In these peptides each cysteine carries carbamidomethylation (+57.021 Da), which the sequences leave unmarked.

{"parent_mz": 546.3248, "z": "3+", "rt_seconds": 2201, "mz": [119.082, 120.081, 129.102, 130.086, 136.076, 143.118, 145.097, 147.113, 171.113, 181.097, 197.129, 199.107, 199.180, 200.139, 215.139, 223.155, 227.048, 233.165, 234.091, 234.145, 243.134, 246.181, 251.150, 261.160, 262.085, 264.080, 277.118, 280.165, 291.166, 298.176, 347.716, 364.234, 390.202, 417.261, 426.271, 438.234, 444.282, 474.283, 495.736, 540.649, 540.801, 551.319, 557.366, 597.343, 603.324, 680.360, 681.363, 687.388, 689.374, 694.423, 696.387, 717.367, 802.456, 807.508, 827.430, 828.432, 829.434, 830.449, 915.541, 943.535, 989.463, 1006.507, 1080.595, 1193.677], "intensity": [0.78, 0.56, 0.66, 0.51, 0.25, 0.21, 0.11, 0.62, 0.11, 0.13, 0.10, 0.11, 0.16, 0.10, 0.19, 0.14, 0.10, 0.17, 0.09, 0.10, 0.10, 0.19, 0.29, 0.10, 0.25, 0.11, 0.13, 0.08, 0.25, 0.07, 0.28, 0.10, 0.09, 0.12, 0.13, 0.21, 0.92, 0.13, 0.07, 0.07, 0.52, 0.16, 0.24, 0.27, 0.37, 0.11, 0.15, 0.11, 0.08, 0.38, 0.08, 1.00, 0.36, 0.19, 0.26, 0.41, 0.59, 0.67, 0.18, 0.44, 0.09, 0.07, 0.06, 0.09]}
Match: RFIGENIIHLPTVK [99%]
Mods: none | Chemical formula: C76H125N21O19 | Monoisotopic mass: 1635.9461 Da | Share of listed intensity explained: 68% | Cleavages seen: 10 of 13 | Protein match: Iron-sulfur cluster-binding protein (Cthe_1269, A3DEX2) | Taxon: Acetivibrio thermocellus
Fragment matches: y1 = 147.113; y2 = 246.181; y4 = 444.282; y5 = 557.366; y6 = 694.423; y6²⁺ = 347.716; y7 = 807.508; b3 = 417.261; b4 = 474.283; b5 = 603.324; b6 = 717.367; b7 = 830.449; b8 = 943.535; b9 = 1080.595; b9²⁺ = 540.801; b10 = 1193.677; b10²⁺ = 597.343; b12²⁺ = 696.387; y1-H2O = 129.102; y1-NH3 = 130.086; y4-H2O = 426.271; b12-H2O²⁺ = 687.388; a6 = 689.374; a7 = 802.456; a8 = 915.541; p-NH3³⁺ = 540.649; int(IG-CO) = 143.118; int(IG) = 171.113; int(PT-H2O) = 181.097; int(PT) = 199.107; int(IH-CO) = 223.155; int(FI-CO) = 233.165; int(IH) = 251.150; int(FI) = 261.160; int(PTV-H2O) = 280.165; int(PTV) = 298.176; int(IIH) = 364.234; immonium F = 120.081

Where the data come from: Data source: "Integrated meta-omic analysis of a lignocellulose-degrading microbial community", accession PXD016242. The sample: organism: SEM1b microbial consortium (Ruminiclostridium thermocellum, Coprothermobacter proteolyticus, Methanothermobacter thermautotrophicus and others); material: cells from culture; medium: spruce cellulose medium; time: 23 h. Proteolysis: trypsin. Spectra were acquired by HCD fragmentation; the instrument was Q Exactive.